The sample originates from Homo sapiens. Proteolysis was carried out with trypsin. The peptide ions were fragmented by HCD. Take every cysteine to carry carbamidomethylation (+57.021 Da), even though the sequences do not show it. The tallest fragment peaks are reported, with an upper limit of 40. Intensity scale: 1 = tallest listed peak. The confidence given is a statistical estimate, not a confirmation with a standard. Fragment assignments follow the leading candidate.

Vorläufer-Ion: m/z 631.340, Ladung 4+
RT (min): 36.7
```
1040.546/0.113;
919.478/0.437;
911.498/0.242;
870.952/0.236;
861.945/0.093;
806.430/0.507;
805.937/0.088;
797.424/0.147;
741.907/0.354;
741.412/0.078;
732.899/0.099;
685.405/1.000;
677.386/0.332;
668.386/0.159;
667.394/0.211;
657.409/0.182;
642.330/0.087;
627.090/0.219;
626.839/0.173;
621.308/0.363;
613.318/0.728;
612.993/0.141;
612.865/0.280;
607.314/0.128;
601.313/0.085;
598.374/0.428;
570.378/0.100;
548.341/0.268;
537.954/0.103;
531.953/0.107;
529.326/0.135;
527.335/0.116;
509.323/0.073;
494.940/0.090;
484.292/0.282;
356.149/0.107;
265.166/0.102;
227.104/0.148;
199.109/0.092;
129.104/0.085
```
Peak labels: y4 = 529.326, y4^2 = 265.166, y8^2 = 484.292, y9^2 = 548.341, y10^2 = 612.865, y11^2 = 677.386, y12^2 = 741.907, y12^3 = 494.940, y13^2 = 806.430, y13^3 = 537.954, y14^2 = 870.952, y15^2 = 919.478, y15^3 = 613.318, y16^3 = 642.330, b5 = 527.335, b6 = 598.374, b7 = 685.405, b9 = 911.498, b10 = 1040.546, y12-H2O^2 = 732.899, y13-H2O^2 = 797.424, y14-H2O^2 = 861.945, b5-H2O = 509.323, b7-H2O = 667.394, a6 = 570.378, a7 = 657.409, precursor-H2O^4 = 626.839, precursor-NH3^4 = 627.090, int. PT = 199.109, int. PE = 227.104, int. PEE = 356.149
Candidates:
1. RILGSASPEEEQ[+0.9840]EKPILDRPTR (0.99)
Molecular formula: C107H180N32O38 | Monoisotopic mass: 2521.3136 Da | Share of listed intensity explained: 86% | Protein match: SUZ RNA-binding domain-containing (SZRD1, Q7Z422) | Protein's organism: Homo sapiens | Observed mass: 2521.331 Da | Stretches of unproven order: R1-S5, P15-D18, R19-R22